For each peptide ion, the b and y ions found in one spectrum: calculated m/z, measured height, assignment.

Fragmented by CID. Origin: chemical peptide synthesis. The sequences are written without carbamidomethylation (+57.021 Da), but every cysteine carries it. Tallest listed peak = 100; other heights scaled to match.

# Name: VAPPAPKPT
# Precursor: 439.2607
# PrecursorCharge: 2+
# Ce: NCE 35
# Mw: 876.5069
    m/z (Th)     Relative          ion
     171.113            1           b2
     217.118            1           y2
     268.166            1           b3
     305.682            1         y6++
     331.205            1         b7++
     345.213            1           y3
     354.208          100         y7++
     365.218            1           b4
     389.727            1         y8++
     436.255            1           b5
     513.303            1           y5
     533.308            1           b6
     610.356            2           y6
     661.403            1           b7
     707.409            3           y7
     758.456            1           b8
     778.446            1           y8

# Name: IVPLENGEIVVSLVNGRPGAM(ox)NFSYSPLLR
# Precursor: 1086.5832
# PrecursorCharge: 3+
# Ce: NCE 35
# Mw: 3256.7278
    m/z (Th)     Relative          ion
     401.287            1           y3
     423.297            2           b4
     498.340            1           y4
     552.339            1           b5
     622.311            1        y10++
     666.382            2           b6
     686.340            1        y12++
     723.404            1           b7
     734.866           23        y13++
     748.435            2           y6
     812.917            2        y14++
     835.467            6           y7
     852.446            7           b8
     895.512            5        b17++
     898.449           14        y16++
     947.983           12        y17++
     965.530            5           b9
     982.536            4           y8
    1004.525           15        y18++
    1008.068            5        b20++
    1048.041           21        y19++
    1064.599           13          b10
    1096.579            2           y9
    1147.110           31        y21++
    1163.667            4          b11
    1203.652            7        y22++
    1212.141            2        b23++
    1250.699            5          b12
    1255.657            1        b24++
    1268.173            8        y23++
    1314.651            2          y11
    1337.189            2        b25++
    1353.705           28        y25++
    1380.705            2        b26++
    1462.852            1          b14
    1468.725            8          y13
    1474.769            4        y27++
    1485.773            1        b28++
    1523.295          100        y28++
    1572.829            1        y29++
    1790.017            3          b17

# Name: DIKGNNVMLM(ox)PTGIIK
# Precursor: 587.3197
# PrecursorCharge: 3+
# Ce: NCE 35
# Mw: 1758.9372
    m/z (Th)     Relative          ion
     187.144            1         y3++
     229.118            2           b2
     260.197            3           y2
     266.179            1         y5++
     314.705           10         y6++
     321.664            4         b6++
     357.213           28           b3
     371.198           33         b7++
     373.281            1           y3
     388.223           13         y7++
     414.235            2           b4
     430.302            4           y4
     436.718           26         b8++
     444.765           57         y8++
     493.260           38         b9++
     510.285           20         y9++
     528.278            3           b5
     531.350            5           y5
     559.819           17        y10++
     566.778           85        b10++
     615.305            1        b11++
     616.841            1        y11++
     628.403          100           y6
     642.321           26           b6
     665.828            4        b12++
     673.862            1        y12++
     694.339            1        b13++
     702.373            3        y13++
     741.389           32           b7
     750.881            5        b14++
     766.420            8        y14++
     775.438           59           y7
     807.423           10        b15++
     822.962            1        y15++
     872.429           32           b8
     888.522           45           y8
     985.514            6           b9
    1019.563           30           y9
    1118.631            1          y10
    1132.549            3          b10
    1229.602            1          b11

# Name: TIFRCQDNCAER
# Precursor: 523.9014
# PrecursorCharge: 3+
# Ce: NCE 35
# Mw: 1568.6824
    m/z (Th)     Relative          ion
     152.584            1         y2++
     175.119            5           y1
     188.103           14         y3++
     215.139          100           b2
     259.658            2         b4++
     268.118            3         y4++
     304.162            8           y2
     325.140            6         y5++
     339.673            1         b5++
     362.207            5           b3
     375.199           29           y3
     382.653            4         y6++
     403.703            9         b6++
     446.683            8         y7++
     518.237            4         b8++
     518.309            4           b4
     535.229           24           y4
     598.253           18         b9++
     604.748           24         y9++
     633.771            6        b10++
     649.272           28           y5
     734.825           15        y11++
     764.299           16           y6
     806.398            3           b6
     892.358            2           y7
     921.425            3           b7
    1035.468            2           b8
    1052.388            1           y8

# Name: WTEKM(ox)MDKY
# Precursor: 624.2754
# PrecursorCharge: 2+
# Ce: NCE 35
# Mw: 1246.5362
    m/z (Th)     Relative          ion
     182.081            4           y1
     273.140            1         b4++
     288.134           14           b2
     310.176           40           y2
     352.143            1         y5++
     412.177            2         b6++
     416.191            2         y6++
     417.177            6           b3
     425.203           10           y3
     480.712            9         y7++
     531.236           24         y8++
     533.738          100         b8++
     545.272            6           b4
     556.244            8           y4
     692.307            5           b5
     703.279           16           y5
     823.348           16           b6
     831.374           24           y6
     938.375           86           b7
     960.417           36           y7
    1061.464           14           y8
    1066.470            7           b8

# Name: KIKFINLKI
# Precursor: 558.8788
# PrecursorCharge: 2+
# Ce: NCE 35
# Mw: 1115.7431
    m/z (Th)     Relative          ion
     242.186           27           b2
     244.166            2         y4++
     259.178            1         b4++
     260.197           11           y2
     370.281            8           b3
     373.281            5           y3
     374.242            1         y6++
     429.284            9         b7++
     438.289            4         y7++
     487.324           10           y4
     493.331          100         b8++
     494.831           11         y8++
     517.350            7           b4
     600.408            8           y5
     630.434            8           b5
     744.477           12           b6
     747.476           19           y6
     857.561           56           b7
     875.571           21           y7
     985.656            2           b8
     988.655           13           y8

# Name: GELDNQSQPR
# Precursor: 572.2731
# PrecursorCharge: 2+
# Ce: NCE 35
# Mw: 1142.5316
    m/z (Th)     Relative          ion
     175.119            4           y1
     187.071            4           b2
     272.172          100           y2
     300.155            5           b3
     308.164            1         y5++
     365.186            2         y6++
     400.230           18           y3
     415.182            6           b4
     422.699            1         y7++
     479.241           56         y8++
     487.262           33           y4
     529.225            5           b5
     543.762            1         y9++
     615.321           11           y5
     657.284           11           b6
     729.364           17           y6
     744.316            6           b7
     844.391           25           y7
     872.374           57           b8
     957.475            6           y8
     969.427            2           b9